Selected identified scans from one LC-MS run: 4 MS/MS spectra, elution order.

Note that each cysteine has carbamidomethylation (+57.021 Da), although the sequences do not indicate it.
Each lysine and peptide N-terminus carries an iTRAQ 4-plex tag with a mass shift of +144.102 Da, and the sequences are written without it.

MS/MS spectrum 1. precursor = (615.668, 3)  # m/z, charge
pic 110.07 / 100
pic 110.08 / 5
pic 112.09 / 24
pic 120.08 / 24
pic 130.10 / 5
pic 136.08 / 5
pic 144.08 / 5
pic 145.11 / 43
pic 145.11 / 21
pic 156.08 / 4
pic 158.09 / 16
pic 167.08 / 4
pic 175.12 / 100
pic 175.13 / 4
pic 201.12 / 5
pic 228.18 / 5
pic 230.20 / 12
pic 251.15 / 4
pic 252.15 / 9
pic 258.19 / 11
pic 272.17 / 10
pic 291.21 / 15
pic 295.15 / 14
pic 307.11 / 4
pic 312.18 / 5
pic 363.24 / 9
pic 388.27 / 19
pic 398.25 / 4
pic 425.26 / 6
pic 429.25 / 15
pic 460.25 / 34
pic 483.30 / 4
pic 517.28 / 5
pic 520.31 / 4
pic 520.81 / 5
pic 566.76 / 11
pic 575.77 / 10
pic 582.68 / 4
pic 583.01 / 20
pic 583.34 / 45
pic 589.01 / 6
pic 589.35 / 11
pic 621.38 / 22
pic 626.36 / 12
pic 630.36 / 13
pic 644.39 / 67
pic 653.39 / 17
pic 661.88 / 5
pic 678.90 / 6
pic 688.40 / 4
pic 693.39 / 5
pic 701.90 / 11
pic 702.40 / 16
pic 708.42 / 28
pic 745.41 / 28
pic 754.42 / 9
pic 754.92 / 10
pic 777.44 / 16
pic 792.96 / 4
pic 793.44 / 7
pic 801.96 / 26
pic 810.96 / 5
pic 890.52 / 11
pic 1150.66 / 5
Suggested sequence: LSN[+0.9840]GLARLS[+79.9663]SPVLHR (90%)
Formula: C74[13C]3H134N24[15N]O25P
Matched intensity: 64%
Cleavages seen: 10 of 14
Species: Mus musculus
Precursor neutral mass: 1843.982 Da
Interpreted peaks:
pic 110.07 / 100 imm H
pic 110.08 / 5 ?
pic 112.09 / 24 imm R-NH3
pic 120.08 / 24 ?
pic 130.10 / 5 ?
pic 136.08 / 5 ?
pic 144.08 / 5 ?
pic 145.11 / 43 cleaved tag
pic 145.11 / 21 ?
pic 156.08 / 4 ?
pic 158.09 / 16 y1-NH3
pic 167.08 / 4 ?
pic 175.12 / 100 y1
pic 175.13 / 4 ?
pic 201.12 / 5 ?
pic 228.18 / 5 ?
pic 230.20 / 12 a1
pic 251.15 / 4 int LH
pic 252.15 / 9 ?
pic 258.19 / 11 b1
pic 272.17 / 10 ?
pic 291.21 / 15 ?
pic 295.15 / 14 y2-NH3
pic 307.11 / 4 ?
pic 312.18 / 5 y2
pic 363.24 / 9 ?
pic 388.27 / 19 ?
pic 398.25 / 4 int GLAR
pic 425.26 / 6 y3
pic 429.25 / 15 b7²⁺
pic 460.25 / 34 b3
pic 483.30 / 4 ?
pic 517.28 / 5 b4
pic 520.31 / 4 b9-H3PO4²⁺
pic 520.81 / 5 b9-H3PO4²⁺ M+1
pic 566.76 / 11 ?
pic 575.77 / 10 ?
pic 582.68 / 4 ?
pic 583.01 / 20 precursor-H3PO4³⁺
pic 583.34 / 45 ?
pic 589.01 / 6 ?
pic 589.35 / 11 ?
pic 621.38 / 22 y5
pic 626.36 / 12 ?
pic 630.36 / 13 b5
pic 644.39 / 67 y12-H3PO4²⁺
pic 653.39 / 17 ?
pic 661.88 / 5 b12-H3PO4²⁺
pic 678.90 / 6 ?
pic 688.40 / 4 ?
pic 693.39 / 5 ?
pic 701.90 / 11 y13-H3PO4²⁺
pic 702.40 / 16 y13-H3PO4²⁺ M+1
pic 708.42 / 28 y6
pic 745.41 / 28 y14-H3PO4²⁺
pic 754.42 / 9 ?
pic 754.92 / 10 ?
pic 777.44 / 16 y7-H3PO4
pic 792.96 / 4 ?
pic 793.44 / 7 ?
pic 801.96 / 26 ?
pic 810.96 / 5 ?
pic 890.52 / 11 y8-H3PO4
pic 1150.66 / 5 ?

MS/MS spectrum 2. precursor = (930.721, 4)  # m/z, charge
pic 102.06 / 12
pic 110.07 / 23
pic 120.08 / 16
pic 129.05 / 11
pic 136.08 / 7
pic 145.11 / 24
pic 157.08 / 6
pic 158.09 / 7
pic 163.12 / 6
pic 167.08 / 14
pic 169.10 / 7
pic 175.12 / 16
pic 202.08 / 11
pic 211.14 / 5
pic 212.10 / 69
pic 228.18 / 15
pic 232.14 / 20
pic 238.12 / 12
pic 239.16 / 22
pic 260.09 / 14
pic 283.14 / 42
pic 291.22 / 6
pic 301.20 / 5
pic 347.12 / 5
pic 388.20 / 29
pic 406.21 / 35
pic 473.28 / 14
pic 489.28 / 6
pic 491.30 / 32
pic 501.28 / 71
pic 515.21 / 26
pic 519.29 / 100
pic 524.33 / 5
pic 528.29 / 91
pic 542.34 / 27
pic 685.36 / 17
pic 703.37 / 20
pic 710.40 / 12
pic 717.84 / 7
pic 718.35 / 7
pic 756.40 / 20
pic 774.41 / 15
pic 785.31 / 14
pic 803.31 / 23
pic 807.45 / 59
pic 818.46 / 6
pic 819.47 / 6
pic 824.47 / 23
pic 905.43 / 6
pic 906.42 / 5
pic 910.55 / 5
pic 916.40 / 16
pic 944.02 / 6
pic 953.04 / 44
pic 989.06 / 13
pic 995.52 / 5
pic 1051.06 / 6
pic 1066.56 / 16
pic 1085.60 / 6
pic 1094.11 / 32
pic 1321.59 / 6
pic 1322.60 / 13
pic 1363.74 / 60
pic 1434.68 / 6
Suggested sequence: SSSLPSASGDSSNLPNAPATKPSIASTPLS[+79.9663]PQAGR via the M+1 peak (85%)
Formula: C148[13C]6H257N44[15N]2O58P
Matched intensity: 75%
Cleavages seen: 10 of 34
Precursor neutral mass: 3718.855 Da (M+1 peak)
Interpreted peaks:
pic 102.06 / 12 ?
pic 110.07 / 23 ?
pic 120.08 / 16 ?
pic 129.05 / 11 ?
pic 136.08 / 7 ?
pic 145.11 / 24 cleaved tag
pic 157.08 / 6 ?
pic 158.09 / 7 y1-NH3
pic 163.12 / 6 ?
pic 167.08 / 14 ?
pic 169.10 / 7 int AP
pic 175.12 / 16 y1
pic 202.08 / 11 int SN
pic 211.14 / 5 int LP
pic 212.10 / 69 int PN
pic 228.18 / 15 ?
pic 232.14 / 20 b1
pic 238.12 / 12 ?
pic 239.16 / 22 ?
pic 260.09 / 14 int SGD
pic 283.14 / 42 int PNA
pic 291.22 / 6 ?
pic 301.20 / 5 ?
pic 347.12 / 5 int SGDS
pic 388.20 / 29 b3-H2O
pic 406.21 / 35 b3
pic 473.28 / 14 ?
pic 489.28 / 6 ?
pic 491.30 / 32 a4
pic 501.28 / 71 b4-H2O
pic 515.21 / 26 int PSASGD
pic 519.29 / 100 b4
pic 524.33 / 5 ?
pic 528.29 / 91 y5
pic 542.34 / 27 int PATK
pic 685.36 / 17 b6-H2O
pic 703.37 / 20 b6
pic 710.40 / 12 y7-H3PO4
pic 717.84 / 7 ?
pic 718.35 / 7 ?
pic 756.40 / 20 b7-H2O
pic 774.41 / 15 b7
pic 785.31 / 14 ?
pic 803.31 / 23 ?
pic 807.45 / 59 y8-H3PO4
pic 818.46 / 6 y15-H3PO4²⁺
pic 819.47 / 6 ?
pic 824.47 / 23 ?
pic 905.43 / 6 y8
pic 906.42 / 5 ?
pic 910.55 / 5 ?
pic 916.40 / 16 ?
pic 944.02 / 6 ?
pic 953.04 / 44 y18-H3PO4²⁺
pic 989.06 / 13 ?
pic 995.52 / 5 y10-H3PO4
pic 1051.06 / 6 ?
pic 1066.56 / 16 y11-H3PO4
pic 1085.60 / 6 ?
pic 1094.11 / 32 y21-H3PO4²⁺
pic 1321.59 / 6 b13
pic 1322.60 / 13 b13 M+1
pic 1363.74 / 60 y14-H3PO4
pic 1434.68 / 6 b14

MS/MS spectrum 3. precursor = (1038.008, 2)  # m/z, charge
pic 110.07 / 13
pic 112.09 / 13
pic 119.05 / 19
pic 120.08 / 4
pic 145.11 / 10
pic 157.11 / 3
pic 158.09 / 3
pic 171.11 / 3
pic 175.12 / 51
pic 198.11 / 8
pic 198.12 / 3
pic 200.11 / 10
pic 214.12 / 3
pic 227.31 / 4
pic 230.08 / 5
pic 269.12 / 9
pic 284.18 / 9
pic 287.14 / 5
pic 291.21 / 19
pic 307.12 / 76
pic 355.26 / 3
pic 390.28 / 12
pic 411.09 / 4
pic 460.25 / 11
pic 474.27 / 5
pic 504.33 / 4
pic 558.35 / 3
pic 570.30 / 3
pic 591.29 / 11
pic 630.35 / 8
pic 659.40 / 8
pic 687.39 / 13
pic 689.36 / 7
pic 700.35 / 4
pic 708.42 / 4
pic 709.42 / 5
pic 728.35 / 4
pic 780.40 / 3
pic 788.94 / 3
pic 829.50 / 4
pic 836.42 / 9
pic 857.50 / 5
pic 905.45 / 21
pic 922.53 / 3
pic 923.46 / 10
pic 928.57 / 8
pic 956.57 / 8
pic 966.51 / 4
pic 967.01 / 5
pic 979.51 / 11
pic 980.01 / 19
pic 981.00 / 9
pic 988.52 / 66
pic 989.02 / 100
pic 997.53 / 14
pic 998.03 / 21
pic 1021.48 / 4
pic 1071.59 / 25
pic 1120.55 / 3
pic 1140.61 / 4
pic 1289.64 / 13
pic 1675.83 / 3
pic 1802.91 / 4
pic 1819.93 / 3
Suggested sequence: RVGTEGLVDS[+79.9663]FSQGLER via the M+1 peak (99%)
Formula: C82[13C]3H141N25[15N]O32P
Matched intensity: 52%
Cleavages seen: 9 of 16
Species: Mus musculus
Precursor neutral mass: 2074.001 Da (M+1 peak)
Interpreted peaks:
pic 110.07 / 13 ?
pic 112.09 / 13 imm R-NH3
pic 119.05 / 19 ?
pic 120.08 / 4 imm F
pic 145.11 / 10 cleaved tag
pic 157.11 / 3 y1-H2O
pic 158.09 / 3 y1-NH3
pic 171.11 / 3 ?
pic 175.12 / 51 y1
pic 198.11 / 8 ?
pic 198.12 / 3 ?
pic 200.11 / 10 ?
pic 214.12 / 3 ?
pic 227.31 / 4 ?
pic 230.08 / 5 ?
pic 269.12 / 9 ?
pic 284.18 / 9 ?
pic 287.14 / 5 y2-NH3
pic 291.21 / 19 ?
pic 307.12 / 76 ?
pic 355.26 / 3 ?
pic 390.28 / 12 ?
pic 411.09 / 4 ?
pic 460.25 / 11 ?
pic 474.27 / 5 y4
pic 504.33 / 4 ?
pic 558.35 / 3 b4
pic 570.30 / 3 ?
pic 591.29 / 11 ?
pic 630.35 / 8 ?
pic 659.40 / 8 a5
pic 687.39 / 13 b5
pic 689.36 / 7 y6
pic 700.35 / 4 ?
pic 708.42 / 4 ?
pic 709.42 / 5 ?
pic 728.35 / 4 ?
pic 780.40 / 3 b14-H3PO4²⁺
pic 788.94 / 3 ?
pic 829.50 / 4 a7
pic 836.42 / 9 y7
pic 857.50 / 5 b7
pic 905.45 / 21 y8-H3PO4
pic 922.53 / 3 ?
pic 923.46 / 10 ?
pic 928.57 / 8 a8
pic 956.57 / 8 b8
pic 966.51 / 4 ?
pic 967.01 / 5 ?
pic 979.51 / 11 ?
pic 980.01 / 19 ?
pic 981.00 / 9 ?
pic 988.52 / 66 precursor-H3PO4²⁺
pic 989.02 / 100 precursor-H3PO4²⁺ M+1
pic 997.53 / 14 ?
pic 998.03 / 21 ?
pic 1021.48 / 4 ?
pic 1071.59 / 25 b9
pic 1120.55 / 3 ?
pic 1140.61 / 4 b10-H3PO4
pic 1289.64 / 13 y12-H3PO4
pic 1675.83 / 3 y16-H3PO4
pic 1802.91 / 4 ?
pic 1819.93 / 3 ?

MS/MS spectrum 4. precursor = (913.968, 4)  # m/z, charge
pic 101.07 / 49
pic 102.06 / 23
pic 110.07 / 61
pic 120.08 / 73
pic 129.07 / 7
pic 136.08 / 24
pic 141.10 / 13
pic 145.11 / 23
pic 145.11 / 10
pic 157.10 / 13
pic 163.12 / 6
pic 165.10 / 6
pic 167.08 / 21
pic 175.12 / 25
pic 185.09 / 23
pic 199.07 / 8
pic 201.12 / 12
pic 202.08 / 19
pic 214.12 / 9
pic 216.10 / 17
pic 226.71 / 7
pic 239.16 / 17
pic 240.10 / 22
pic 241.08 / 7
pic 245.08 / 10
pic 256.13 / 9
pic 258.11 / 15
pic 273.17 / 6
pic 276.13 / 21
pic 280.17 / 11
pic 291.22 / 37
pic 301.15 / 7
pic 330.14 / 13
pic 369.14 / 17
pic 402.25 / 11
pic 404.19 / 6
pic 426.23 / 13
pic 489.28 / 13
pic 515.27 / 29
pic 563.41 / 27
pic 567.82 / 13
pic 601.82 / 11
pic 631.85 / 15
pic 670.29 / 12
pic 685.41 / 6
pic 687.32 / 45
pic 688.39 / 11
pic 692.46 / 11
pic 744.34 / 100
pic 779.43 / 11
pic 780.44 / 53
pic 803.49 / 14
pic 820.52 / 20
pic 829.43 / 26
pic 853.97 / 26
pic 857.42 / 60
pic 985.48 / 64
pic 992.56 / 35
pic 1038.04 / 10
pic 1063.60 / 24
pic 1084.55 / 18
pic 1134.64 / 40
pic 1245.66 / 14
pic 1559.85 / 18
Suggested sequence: QGGQGDGIQVNSQFQQEFPSLQAAGDQEKK via the M+1 peak (90%)
Formula: C148[13C]9H247N44[15N]3O53
Matched intensity: 81%
Cleavages seen: 18 of 29
Species: Mus musculus
Precursor neutral mass: 3651.843 Da (M+1 peak)
Interpreted peaks:
pic 101.07 / 49 imm Q
pic 102.06 / 23 imm E
pic 110.07 / 61 ?
pic 120.08 / 73 imm F
pic 129.07 / 7 int AG
pic 136.08 / 24 ?
pic 141.10 / 13 ?
pic 145.11 / 23 cleaved tag
pic 145.11 / 10 ?
pic 157.10 / 13 int PS-CO
pic 163.12 / 6 ?
pic 165.10 / 6 ?
pic 167.08 / 21 int PS-H2O
pic 175.12 / 25 ?
pic 185.09 / 23 int PS
pic 199.07 / 8 ?
pic 201.12 / 12 int SL
pic 202.08 / 19 int NS
pic 214.12 / 9 int VN
pic 216.10 / 17 int SQ
pic 226.71 / 7 ?
pic 239.16 / 17 ?
pic 240.10 / 22 int QE-H2O
pic 241.08 / 7 ?
pic 245.08 / 10 ?
pic 256.13 / 9 ?
pic 258.11 / 15 int QE
pic 273.17 / 6 b1
pic 276.13 / 21 int QF
pic 280.17 / 11 ?
pic 291.22 / 37 y1
pic 301.15 / 7 int VNS
pic 330.14 / 13 int NSQ
pic 369.14 / 17 ?
pic 402.25 / 11 y4-NH3²⁺
pic 404.19 / 6 int QFQ
pic 426.23 / 13 int PSLQ
pic 489.28 / 13 ?
pic 515.27 / 29 b4
pic 563.41 / 27 y2
pic 567.82 / 13 y8²⁺
pic 601.82 / 11 ?
pic 631.85 / 15 y9²⁺
pic 670.29 / 12 b6-NH3
pic 685.41 / 6 ?
pic 687.32 / 45 b6
pic 688.39 / 11 y10²⁺
pic 692.46 / 11 y3
pic 744.34 / 100 b7
pic 779.43 / 11 ?
pic 780.44 / 53 y12²⁺
pic 803.49 / 14 y4-NH3
pic 820.52 / 20 y4
pic 829.43 / 26 a8
pic 853.97 / 26 y13²⁺
pic 857.42 / 60 b8
pic 985.48 / 64 b9
pic 992.56 / 35 y6
pic 1038.04 / 10 y16-NH3²⁺
pic 1063.60 / 24 y7
pic 1084.55 / 18 b10
pic 1134.64 / 40 y8
pic 1245.66 / 14 y9-NH3
pic 1559.85 / 18 y12

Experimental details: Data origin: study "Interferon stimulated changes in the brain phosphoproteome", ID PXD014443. The origin of the sample is Mus musculus. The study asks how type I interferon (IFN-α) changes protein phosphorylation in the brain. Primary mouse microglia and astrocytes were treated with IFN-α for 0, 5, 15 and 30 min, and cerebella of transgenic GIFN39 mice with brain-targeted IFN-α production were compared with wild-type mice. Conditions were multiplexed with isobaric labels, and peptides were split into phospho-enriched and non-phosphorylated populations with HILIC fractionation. Sample details: material: primary astrocytes; extract: singly phosphorylated peptides; fraction: 2. Enzyme: trypsin. The instrument was Q Exactive.